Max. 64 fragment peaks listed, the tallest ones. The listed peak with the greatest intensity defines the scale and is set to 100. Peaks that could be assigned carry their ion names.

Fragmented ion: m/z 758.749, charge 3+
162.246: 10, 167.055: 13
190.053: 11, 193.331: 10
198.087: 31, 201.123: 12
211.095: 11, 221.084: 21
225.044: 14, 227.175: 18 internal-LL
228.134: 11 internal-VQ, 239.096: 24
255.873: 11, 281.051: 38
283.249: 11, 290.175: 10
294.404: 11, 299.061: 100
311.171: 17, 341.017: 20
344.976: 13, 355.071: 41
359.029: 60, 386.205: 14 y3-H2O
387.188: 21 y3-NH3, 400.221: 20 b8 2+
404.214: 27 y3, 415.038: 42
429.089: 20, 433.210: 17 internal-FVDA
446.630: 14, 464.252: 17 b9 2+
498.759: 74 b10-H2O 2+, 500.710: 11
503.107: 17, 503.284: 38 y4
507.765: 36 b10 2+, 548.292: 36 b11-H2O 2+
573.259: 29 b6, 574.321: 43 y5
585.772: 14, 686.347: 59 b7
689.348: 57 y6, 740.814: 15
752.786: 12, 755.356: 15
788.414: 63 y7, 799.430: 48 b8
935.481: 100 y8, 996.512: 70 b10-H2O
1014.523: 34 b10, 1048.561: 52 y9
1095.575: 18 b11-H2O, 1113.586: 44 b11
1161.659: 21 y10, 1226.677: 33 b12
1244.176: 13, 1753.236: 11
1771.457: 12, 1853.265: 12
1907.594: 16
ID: KGNDSALLQSVLLFVDAVQEK
Match confidence: 0.99
Lower-ranked matches: -
Modifications: none | Formula: C101H168N26O33 | Calculated mass: 2273.2267 Da | Explained intensity: 58% | Bond coverage: 13 of 20 | Neutral mass: 2273.225 Da | Residues the ladder does not order: K1-A6, Q19-K21

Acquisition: The sample material stems from Entamoeba histolytica HM-1:IMSS. Conditions of this sample: strain: HM-1:IMSS; material: trophozoites; genotype: HA-EhRacM overexpression; treatment: DSP crosslinking; medium: BIS medium; extract: anti-HA co-immunoprecipitation eluate. Proteins were proteolysed with trypsin. The experiment used Orbitrap Fusion Lumos as its mass spectrometer.